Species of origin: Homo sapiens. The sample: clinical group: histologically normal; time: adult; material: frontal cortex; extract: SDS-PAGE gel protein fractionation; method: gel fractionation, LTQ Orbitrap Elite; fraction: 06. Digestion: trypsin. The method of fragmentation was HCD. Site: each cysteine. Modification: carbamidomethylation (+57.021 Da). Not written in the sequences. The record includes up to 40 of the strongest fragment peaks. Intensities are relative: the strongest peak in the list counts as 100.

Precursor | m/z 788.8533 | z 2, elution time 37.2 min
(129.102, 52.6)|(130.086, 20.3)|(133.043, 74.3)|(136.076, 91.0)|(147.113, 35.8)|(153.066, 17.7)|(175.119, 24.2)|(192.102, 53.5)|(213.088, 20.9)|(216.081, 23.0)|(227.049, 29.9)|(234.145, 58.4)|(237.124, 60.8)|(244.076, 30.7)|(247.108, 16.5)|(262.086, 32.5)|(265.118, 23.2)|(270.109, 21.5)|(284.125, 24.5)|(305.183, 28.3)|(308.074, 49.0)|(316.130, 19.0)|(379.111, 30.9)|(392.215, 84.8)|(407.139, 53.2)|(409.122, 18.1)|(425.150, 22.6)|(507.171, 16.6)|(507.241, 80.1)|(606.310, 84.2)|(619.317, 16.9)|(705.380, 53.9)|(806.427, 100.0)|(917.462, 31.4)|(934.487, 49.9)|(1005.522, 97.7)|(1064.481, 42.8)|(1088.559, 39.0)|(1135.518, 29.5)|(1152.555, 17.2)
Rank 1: YTCM(+15.99)AQTVVDSASK (confidence 99%)
Elemental formula: C64H105N17O25S2 | Cleavages seen: 12 of 13 | From protein: Contactin-2 (CNTN2, Q02246) | Protein's organism: Homo sapiens
Labelled peaks:
(129.102, 52.6) y1-H2O|(130.086, 20.3) y1-NH3|(133.043, 74.3) imm. C(cam)|(136.076, 91.0) imm. Y|(147.113, 35.8) y1|(153.066, 17.7) ?|(175.119, 24.2) ?|(192.102, 53.5) ?|(213.088, 20.9) ?|(216.081, 23.0) ?|(227.049, 29.9) ?|(234.145, 58.4) y2|(237.124, 60.8) a2|(244.076, 30.7) internal TC-H2O|(247.108, 16.5) b2-H2O|(262.086, 32.5) internal TC|(265.118, 23.2) b2|(270.109, 21.5) ?|(284.125, 24.5) ?|(305.183, 28.3) y3|(308.074, 49.0) internal CM(+15.99)|(316.130, 19.0) ?|(379.111, 30.9) internal CM(+15.99)A|(392.215, 84.8) y4|(407.139, 53.2) b3-H2O|(409.122, 18.1) internal TCM(+15.99)|(425.150, 22.6) b3|(507.171, 16.6) internal CM(+15.99)AQ|(507.241, 80.1) y5|(606.310, 84.2) y6|(619.317, 16.9) ?|(705.380, 53.9) y7|(806.427, 100.0) y8|(917.462, 31.4) y9-NH3|(934.487, 49.9) y9|(1005.522, 97.7) y10|(1064.481, 42.8) ?|(1088.559, 39.0) y11-CH4SO|(1135.518, 29.5) ?|(1152.555, 17.2) y11